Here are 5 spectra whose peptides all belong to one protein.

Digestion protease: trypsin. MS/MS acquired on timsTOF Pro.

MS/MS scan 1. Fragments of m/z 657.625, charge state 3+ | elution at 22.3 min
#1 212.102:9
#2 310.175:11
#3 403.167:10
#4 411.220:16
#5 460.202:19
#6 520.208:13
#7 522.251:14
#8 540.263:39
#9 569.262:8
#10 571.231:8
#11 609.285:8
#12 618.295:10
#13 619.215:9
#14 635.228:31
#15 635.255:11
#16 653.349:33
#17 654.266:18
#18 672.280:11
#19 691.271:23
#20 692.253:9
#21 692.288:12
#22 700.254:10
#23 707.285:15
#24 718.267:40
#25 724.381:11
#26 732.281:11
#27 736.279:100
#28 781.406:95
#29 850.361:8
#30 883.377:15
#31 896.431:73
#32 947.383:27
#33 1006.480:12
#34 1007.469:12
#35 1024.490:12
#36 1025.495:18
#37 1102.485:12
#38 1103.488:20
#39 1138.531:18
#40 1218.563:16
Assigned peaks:
310.175: y2
411.220: y3
540.263: y4
653.349: y5
724.381: y6
781.406: y7
896.431: y8
1024.490: y9
1138.531: y10
618.295: y11 2+
520.208: b4
635.228: b5
736.279: b6
947.383: b8
522.251: y4-H2O
1006.480: y9-H2O
1007.469: y9-NH3
1218.563: y11-NH3
609.285: y11-H2O 2+
571.231: b5-CH4SO
672.280: b6-CH4SO
718.267: b6-H2O
883.377: b8-CH4SO
212.102: PN internal
460.202: KDDT internal
Best candidate: M(ox)EKDDTPNQDGAIETYK
How sure: 0.99
Other possibilities: none found

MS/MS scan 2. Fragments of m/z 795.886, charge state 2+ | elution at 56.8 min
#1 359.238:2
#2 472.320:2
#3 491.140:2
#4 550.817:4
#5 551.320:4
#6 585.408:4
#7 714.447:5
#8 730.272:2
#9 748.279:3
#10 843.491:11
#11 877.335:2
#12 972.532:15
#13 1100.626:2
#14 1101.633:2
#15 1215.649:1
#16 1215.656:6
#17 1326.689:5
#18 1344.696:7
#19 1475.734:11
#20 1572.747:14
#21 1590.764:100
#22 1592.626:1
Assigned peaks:
359.238: y3
472.320: y4
585.408: y5
714.447: y6
843.491: y7
972.532: y8
1100.626: y9
550.817: y9 2+
1215.656: y10
1344.696: y11
1475.734: y12
491.140: b4
748.279: b6
1326.689: y11-H2O
730.272: b6-H2O
1590.764: precursor
551.320: y9 2+ isotope
1101.633: y9 isotope
Best candidate: DMEDKEEELLLAR
How sure: 0.99
Other possibilities: none found

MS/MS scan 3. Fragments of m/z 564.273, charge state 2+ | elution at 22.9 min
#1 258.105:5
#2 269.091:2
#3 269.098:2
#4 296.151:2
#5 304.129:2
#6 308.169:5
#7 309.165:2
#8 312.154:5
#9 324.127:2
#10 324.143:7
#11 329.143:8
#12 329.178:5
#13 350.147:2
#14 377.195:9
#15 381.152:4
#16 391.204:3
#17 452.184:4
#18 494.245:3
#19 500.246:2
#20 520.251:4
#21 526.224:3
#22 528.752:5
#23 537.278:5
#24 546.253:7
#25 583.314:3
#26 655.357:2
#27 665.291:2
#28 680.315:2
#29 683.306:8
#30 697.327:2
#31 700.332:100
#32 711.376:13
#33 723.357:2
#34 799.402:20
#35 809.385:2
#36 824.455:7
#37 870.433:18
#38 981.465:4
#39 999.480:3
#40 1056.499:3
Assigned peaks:
377.195: y3
700.332: y5
799.402: y6
870.433: y7
999.480: y8
500.246: y8 2+
1056.499: y9
528.752: y9 2+
258.105: b3
329.143: b4
546.253: y4-NH3
683.306: y5-NH3
981.465: y8-H2O
296.151: HW-CO internal
308.169: AVH internal
324.143: HW internal
494.245: AVHW internal
526.224: HWMA internal
Best candidate: AGEAVHWMAR
How sure: 0.99
Other possibilities: none found

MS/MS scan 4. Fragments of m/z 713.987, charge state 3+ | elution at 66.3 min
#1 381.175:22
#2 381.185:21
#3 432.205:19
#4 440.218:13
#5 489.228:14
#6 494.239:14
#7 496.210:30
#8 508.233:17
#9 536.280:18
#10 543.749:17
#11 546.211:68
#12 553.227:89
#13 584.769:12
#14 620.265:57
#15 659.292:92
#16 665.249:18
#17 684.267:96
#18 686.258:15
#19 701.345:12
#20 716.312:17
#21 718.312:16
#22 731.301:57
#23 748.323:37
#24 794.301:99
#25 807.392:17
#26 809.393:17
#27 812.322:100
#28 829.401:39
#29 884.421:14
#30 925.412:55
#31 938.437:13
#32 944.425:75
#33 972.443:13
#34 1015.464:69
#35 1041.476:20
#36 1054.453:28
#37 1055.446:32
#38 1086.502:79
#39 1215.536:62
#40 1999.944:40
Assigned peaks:
381.185: y3
496.210: y4
553.227: y5
684.267: y6
812.322: y7
925.412: y8
1054.453: y9
546.211: b4
659.292: b5
716.312: b6
829.401: b7
944.425: b8
1015.464: b9
508.233: b9 2+
1086.502: b10
543.749: b10 2+
1215.536: b11
432.205: y4-CH4SO
489.228: y5-CH4SO
620.265: y6-CH4SO
748.323: y7-CH4SO
Best candidate: NYMHIGIDAAELQMGDSM(ox)K
How sure: 0.99
Other possibilities: none found

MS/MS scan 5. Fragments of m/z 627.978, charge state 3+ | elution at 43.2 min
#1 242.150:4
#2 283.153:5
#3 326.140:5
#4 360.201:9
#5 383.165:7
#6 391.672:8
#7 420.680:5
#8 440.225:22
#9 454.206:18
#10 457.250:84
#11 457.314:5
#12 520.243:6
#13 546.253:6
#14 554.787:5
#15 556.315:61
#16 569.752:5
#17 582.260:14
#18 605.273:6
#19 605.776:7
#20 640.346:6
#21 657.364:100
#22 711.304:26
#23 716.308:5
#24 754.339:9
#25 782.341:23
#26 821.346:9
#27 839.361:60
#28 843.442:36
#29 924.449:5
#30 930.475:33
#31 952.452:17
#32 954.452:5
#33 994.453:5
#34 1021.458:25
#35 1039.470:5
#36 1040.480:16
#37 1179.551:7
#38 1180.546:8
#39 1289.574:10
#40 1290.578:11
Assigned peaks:
360.201: y3
457.250: y4
556.315: y5
657.364: y6
843.442: y7
930.475: y8
326.140: b3
454.206: b4
582.260: b5
711.304: b6
782.341: b7
391.672: b7 2+
839.361: b8
952.452: b9
1039.470: b10
520.243: b10 2+
440.225: y4-NH3
640.346: y6-NH3
383.165: b7-NH3 2+
821.346: b8-H2O
1021.458: b10-H2O
924.449: a9
242.150: AGL internal
Best candidate: HSTQQEAGLSWTVPGQR
How sure: 0.99
Other possibilities: none found

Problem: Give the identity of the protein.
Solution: Complement C3-like (LOC113097363, A0A6P6PBH0, Carassius auratus).